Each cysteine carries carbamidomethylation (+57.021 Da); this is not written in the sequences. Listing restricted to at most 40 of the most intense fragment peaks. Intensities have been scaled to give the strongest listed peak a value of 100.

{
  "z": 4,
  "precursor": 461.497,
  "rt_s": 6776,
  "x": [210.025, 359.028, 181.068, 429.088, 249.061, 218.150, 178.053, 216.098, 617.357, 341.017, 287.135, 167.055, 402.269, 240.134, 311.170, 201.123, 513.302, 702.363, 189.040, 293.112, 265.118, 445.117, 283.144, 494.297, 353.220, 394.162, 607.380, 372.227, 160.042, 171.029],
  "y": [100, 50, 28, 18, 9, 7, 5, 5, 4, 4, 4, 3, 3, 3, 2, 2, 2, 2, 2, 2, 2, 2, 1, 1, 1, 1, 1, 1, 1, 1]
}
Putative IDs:
* EKLMAFYETISQAIKA (60%)
* something unlisted (40%)
Peak annotations: y2 218.150, y4 402.269, y6 617.357, y2-NH3 201.123, y5-NH3 513.302, b2-H2O 240.134, b3-H2O 353.220, b6-H2O 702.363

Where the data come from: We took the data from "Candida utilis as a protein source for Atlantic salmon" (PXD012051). Taxon: Salmo salar. Conditions of this sample: material: blood plasma. Cleavage enzyme: trypsin. For these measurements the instrument was Q Exactive.